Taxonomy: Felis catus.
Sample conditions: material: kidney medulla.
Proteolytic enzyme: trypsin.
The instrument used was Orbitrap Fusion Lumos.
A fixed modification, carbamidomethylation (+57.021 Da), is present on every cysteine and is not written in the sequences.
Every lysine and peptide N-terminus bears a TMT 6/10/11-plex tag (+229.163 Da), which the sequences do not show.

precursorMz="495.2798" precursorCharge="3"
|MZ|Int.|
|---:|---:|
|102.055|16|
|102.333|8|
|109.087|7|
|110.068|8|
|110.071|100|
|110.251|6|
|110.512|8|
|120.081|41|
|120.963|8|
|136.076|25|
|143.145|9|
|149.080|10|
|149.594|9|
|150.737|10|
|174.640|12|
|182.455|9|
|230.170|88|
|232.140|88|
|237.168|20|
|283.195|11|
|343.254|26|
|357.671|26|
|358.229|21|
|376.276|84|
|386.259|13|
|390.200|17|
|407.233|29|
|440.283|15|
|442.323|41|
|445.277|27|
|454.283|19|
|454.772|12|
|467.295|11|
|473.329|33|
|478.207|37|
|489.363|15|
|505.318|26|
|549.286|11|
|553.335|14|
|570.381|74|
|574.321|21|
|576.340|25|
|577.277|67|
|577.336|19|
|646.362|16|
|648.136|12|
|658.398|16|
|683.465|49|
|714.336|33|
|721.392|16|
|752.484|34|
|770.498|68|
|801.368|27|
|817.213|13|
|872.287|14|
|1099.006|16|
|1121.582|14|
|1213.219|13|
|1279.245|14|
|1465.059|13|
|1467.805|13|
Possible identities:
1. IVQLSHVMDGR (0.99)
Modifications: only the fixed ones
Chemical formula: C61[13C]4H111N18[15N]O18S
Precursor mass error: -0.3 ppm
Cleavages seen: 8 of 10
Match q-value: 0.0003
From protein: Pleckstrin homology and RhoGEF domain containing G3 (PLEKHG3, A0ABI8A828)
Position in protein: 1137-1147
Species: Felis catus
Measured neutral mass: 1482.818 Da
Order not fixed by the main ion series: M8-D9, G10-R11
Interpreted peaks:
imm H	110.07
whole tag	230.17
y2	232.14
b1	343.25
y6++	357.67
b2	442.32
b6-H2O++	445.28
b6++	454.28
y4	478.21
b3	570.38
y5	577.28
b10-H2O++	646.36
b4	683.47
y6	714.34
b5-H2O	752.48
b5	770.50
y7	801.37